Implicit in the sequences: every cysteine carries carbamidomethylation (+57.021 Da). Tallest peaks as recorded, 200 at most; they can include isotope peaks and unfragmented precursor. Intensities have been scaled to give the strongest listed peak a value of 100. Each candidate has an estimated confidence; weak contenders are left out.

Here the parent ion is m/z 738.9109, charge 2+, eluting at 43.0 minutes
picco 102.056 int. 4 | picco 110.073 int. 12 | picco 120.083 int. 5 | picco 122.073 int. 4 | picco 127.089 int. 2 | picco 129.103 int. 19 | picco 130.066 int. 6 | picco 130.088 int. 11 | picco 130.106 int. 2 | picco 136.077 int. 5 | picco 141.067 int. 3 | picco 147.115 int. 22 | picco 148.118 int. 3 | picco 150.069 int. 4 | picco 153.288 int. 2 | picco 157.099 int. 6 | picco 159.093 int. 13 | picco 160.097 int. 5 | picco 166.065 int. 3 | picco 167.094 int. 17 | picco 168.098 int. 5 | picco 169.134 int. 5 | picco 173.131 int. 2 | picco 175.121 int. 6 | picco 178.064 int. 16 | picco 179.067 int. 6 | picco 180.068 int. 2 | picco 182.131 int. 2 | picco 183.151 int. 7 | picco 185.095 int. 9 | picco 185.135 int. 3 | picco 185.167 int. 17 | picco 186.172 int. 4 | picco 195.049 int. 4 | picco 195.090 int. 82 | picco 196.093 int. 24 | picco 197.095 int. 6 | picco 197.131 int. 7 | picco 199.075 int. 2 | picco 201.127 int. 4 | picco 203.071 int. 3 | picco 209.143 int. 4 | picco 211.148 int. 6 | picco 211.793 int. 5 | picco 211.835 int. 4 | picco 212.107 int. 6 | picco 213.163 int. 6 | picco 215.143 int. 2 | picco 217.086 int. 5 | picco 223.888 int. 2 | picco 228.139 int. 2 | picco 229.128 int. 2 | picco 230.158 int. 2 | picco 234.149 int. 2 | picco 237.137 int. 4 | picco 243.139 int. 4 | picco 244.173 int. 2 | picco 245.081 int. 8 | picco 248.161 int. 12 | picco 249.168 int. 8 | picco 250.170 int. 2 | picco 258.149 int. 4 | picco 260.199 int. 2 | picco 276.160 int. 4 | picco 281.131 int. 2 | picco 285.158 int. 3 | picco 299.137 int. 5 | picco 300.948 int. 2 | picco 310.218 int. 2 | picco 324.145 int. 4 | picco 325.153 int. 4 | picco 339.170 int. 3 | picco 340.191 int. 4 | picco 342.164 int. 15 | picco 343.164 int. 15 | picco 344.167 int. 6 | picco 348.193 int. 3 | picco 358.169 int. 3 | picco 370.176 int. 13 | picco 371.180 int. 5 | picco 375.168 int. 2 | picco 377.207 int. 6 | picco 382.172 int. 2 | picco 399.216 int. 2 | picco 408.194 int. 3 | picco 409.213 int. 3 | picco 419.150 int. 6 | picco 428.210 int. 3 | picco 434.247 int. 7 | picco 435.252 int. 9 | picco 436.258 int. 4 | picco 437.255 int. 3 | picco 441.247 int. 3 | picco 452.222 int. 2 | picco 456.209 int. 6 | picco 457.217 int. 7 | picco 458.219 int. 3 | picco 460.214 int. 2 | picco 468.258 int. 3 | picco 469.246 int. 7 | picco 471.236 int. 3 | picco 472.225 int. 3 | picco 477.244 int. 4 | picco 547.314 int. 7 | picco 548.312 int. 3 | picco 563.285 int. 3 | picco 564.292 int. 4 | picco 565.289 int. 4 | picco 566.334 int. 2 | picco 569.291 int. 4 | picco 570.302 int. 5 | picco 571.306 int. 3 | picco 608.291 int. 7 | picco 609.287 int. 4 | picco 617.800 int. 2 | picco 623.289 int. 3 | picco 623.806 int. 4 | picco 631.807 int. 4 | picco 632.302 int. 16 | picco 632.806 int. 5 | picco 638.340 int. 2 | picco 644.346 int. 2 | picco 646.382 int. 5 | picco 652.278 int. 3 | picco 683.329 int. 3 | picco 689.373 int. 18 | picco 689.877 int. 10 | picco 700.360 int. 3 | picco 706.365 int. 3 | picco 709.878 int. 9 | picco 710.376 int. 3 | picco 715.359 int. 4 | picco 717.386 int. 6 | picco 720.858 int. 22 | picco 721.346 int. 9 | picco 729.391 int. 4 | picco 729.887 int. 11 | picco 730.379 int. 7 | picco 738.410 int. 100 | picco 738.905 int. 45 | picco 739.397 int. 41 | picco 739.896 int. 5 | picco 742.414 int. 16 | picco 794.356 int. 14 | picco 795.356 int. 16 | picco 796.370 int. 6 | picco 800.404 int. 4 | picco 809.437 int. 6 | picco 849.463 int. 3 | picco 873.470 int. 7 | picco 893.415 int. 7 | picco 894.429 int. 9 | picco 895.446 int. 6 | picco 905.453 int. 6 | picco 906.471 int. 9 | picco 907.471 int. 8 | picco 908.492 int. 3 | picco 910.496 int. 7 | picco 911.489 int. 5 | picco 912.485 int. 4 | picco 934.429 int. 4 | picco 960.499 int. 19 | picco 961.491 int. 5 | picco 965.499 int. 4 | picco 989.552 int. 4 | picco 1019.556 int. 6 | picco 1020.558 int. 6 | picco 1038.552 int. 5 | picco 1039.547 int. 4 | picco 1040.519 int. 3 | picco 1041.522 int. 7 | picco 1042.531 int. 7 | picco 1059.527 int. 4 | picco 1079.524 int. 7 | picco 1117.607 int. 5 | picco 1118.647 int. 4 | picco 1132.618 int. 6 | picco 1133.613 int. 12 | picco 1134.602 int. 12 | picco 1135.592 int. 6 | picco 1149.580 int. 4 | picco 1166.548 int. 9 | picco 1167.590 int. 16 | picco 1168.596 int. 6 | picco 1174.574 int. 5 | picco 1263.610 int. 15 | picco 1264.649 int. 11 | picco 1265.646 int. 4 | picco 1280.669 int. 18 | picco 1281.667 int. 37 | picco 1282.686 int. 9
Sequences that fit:
- VPLEQTYVGITEK (99%)
Chemical formula: C67H109N15O22 | Monoisotopic mass: 1475.7872 Da | Bond coverage: 11 of 12 | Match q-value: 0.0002 | Protein's organism: Homo sapiens | Residues whose order the peaks leave open: G9-I10
Peak identities: 738.905 (parent++), 147.115 (y1+), 129.103 (y1-H2O+), 689.373 (y12++), 1280.669 (y11+), 1167.590 (y10+), 130.088 (y1-NH3+), 689.877 (y12++ isotope), 547.314 (y5+), 197.131 (b2+), 910.496 (y8+), 377.207 (y3+), 1168.596 (y10+ isotope), 1020.558 (y9-H2O+), 809.437 (y7+), 646.382 (y6+), 169.134 (a2+), 1038.552 (y9+), 136.077 (imm Y), 1039.547 (y9+ isotope), 258.149 (y2-H2O+), 1149.580 (y10-H2O+), 102.056 (imm E), 276.160 (y2+), 148.118 (y1+ isotope), 548.312 (y5+ isotope), 310.218 (b3+), 130.106 (y1-H2O+ isotope)

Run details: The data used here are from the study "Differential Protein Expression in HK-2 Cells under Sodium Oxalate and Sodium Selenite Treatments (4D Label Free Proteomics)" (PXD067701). Material from Homo sapiens was analysed. Experimental condition: strain: HK-2; material: cells. Enzyme used for proteolysis: trypsin. Precursors were fragmented using HCD; instrument: Q Exactive.